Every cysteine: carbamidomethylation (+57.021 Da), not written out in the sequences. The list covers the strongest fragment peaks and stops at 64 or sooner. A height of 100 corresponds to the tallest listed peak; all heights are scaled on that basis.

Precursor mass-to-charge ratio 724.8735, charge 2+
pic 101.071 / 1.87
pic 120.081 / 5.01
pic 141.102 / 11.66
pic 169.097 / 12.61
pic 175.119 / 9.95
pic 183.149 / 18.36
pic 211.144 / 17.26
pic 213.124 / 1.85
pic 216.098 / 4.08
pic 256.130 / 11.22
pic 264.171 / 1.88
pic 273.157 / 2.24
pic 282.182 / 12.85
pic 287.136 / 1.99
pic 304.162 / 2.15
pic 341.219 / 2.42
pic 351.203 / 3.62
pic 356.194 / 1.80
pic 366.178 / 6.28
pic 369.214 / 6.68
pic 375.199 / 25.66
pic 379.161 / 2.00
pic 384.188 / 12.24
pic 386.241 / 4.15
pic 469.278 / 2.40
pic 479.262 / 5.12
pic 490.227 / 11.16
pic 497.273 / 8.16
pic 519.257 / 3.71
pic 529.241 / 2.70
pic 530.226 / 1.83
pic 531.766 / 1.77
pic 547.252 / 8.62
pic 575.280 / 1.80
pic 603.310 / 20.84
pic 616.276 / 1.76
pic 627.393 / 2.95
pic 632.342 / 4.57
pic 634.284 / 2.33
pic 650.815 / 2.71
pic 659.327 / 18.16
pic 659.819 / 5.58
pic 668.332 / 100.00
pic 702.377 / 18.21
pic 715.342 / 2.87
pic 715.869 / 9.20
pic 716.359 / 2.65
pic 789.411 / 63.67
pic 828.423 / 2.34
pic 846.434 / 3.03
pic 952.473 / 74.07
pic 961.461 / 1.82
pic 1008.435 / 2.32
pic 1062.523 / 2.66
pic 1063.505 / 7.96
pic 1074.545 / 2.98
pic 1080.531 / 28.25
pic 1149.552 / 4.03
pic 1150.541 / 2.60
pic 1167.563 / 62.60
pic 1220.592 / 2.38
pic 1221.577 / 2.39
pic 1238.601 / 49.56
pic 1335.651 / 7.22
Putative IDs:
* LPASQYSVLDAER (prob. 99%)
Chemical formula: C63H101N17O22
Precursor error: +1.2 ppm
Cleavages seen: 12 of 12
Precursor neutral mass: 1447.732 Da
Residues whose order the peaks leave open: none
Assigned peaks: 668.33 (y12++), 952.47 (y8+), 789.41 (y7+), 1167.56 (y10+), 1238.60 (y11+), 1080.53 (y9+), 375.20 (y3+), 603.31 (y5+), 183.15 (a2+), 702.38 (y6+), 659.33 (y12-H2O++), 211.14 (b2+), 282.18 (b3+), 169.10 (int. PA), 384.19 (int. PASQ), 141.10 (int. PA-CO), 256.13 (int. PAS), 490.23 (y4+), 175.12 (y1+), 715.87 (p-H2O++), 547.25 (int. PASQY), 497.27 (b5+), 1063.51 (y9-NH3+), 1335.65 (y12+), 369.21 (b4+), 659.82 (y12-NH3++), 479.26 (b5-H2O+), 216.10 (int. SQ), 1149.55 (y10-H2O+), 351.20 (b4-H2O+), 846.43 (b8+), 1074.55 (b10+), 1062.52 (y9-H2O+), 716.36 (p-NH3++), 1150.54 (y10-NH3+), 341.22 (a4+), 469.28 (a5+), 1221.58 (y11-NH3+), 1220.59 (y11-H2O+), 828.42 (b8-H2O+), 634.28 (int. PASQYS), 304.16 (y2+), 379.16 (int. SQY), 287.14 (y2-NH3+), 264.17 (b3-H2O+), 101.07 (immonium Q), 575.28 (y10-H2O++), 531.77 (y9-H2O++)

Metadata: Species of origin: Lathyrus oleraceus. Cleaved with trypsin. Analysis was carried out on Orbitrap Eclipse.